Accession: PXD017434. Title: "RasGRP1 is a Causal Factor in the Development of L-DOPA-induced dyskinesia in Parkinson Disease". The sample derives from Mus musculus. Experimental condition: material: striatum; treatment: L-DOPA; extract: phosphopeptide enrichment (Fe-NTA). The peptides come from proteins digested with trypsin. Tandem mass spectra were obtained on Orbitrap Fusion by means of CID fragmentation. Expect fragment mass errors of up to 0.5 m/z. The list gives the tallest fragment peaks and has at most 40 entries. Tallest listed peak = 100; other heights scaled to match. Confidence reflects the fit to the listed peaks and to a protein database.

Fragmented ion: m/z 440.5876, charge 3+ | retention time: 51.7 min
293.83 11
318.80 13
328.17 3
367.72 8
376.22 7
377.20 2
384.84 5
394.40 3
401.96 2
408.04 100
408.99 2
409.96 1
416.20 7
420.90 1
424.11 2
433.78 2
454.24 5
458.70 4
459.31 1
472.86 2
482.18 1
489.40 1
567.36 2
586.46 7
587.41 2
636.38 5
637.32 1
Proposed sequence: (+229.16)-SHIS(+79.97)PIK(+229.16) (50%) / (+229.16)-SHIS(+79.97)PLK(+229.16) (50%)
Precursor neutral mass: 1318.741 Da
Ion assignments, assuming the first:
293.83 y(3)++
318.80 b(4)-H3PO4++
328.17 y(4)-H3PO4++
376.22 y(1)+
377.20 y(1)+ 13C
384.84 y(5)-H3PO4++
408.04 precursor-H3PO4+++
416.20 b(5)++
433.78 y(5)++
454.24 b(2)+
586.46 y(3)+
587.41 y(3)+ 13C
636.38 b(4)-H3PO4+
637.32 b(4)-H3PO4+ 13C